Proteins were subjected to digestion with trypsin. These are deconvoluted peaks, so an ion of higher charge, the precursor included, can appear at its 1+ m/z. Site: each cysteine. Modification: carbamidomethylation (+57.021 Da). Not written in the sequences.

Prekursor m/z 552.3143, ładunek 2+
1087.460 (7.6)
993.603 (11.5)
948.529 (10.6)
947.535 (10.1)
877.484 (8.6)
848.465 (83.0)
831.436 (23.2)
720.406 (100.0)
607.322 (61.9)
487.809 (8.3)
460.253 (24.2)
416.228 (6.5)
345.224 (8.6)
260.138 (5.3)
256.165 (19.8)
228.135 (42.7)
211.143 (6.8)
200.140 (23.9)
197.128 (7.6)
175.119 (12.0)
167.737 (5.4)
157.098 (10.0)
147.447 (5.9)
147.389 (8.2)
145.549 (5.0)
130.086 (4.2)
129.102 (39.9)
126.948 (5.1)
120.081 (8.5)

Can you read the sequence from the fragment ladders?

The neutral mass of the precursor (m/z 552.3143, 2+) is 1102.614 Da.

y series from the C-terminal end, starting value H2O + H+ (19.018):
y1 175.119: +156.101 = R
y3 345.224: +170.105 = maybe A + V, or G + L/I; order not shown
y4 460.253: +115.029 = maybe D
y5 607.322: +147.069 = F
y6 720.406: +113.084 = L/I
y7 848.465: +128.059 = Q
y8 947.535: +99.070 = V
Beyond the last y ion, up to the whole peptide (MH+): 156.09 = maybe R, or G + V; order not shown

b series, N-terminal residue first, counted from a proton (1.007):
b(n) 157.098: +156.091 = maybe R, or G + V; order not shown
b(n) 256.165: +99.067 = V

The steps fix [gap 156.091]VQLF[gap 115.029][gap 170.105]R, where a mass stands for residues that they leave open. I and L are not distinguished.

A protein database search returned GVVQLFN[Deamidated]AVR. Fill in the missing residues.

GV accounts for the 156.091 gap (calc. 156.090).
N[Deamidated] accounts for the 115.029 gap (calc. 115.027).
AV accounts for the 170.105 gap (calc. 170.106).
The whole peptide comes to 1102.613 Da, against 1102.614 measured.

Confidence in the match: 0.98
Interpreted peaks:
* 175.119 = y1
* 345.224 = y3
* 460.253 = y4
* 607.322 = y5
* 720.406 = y6
* 848.465 = y7
* 947.535 = y8
* 157.098 = b2
* 256.165 = b3
* 831.436 = y7-NH3
* 129.102 = a2
* 200.140 = internal VQ-CO
* 228.135 = internal VQ
* 120.081 = immonium F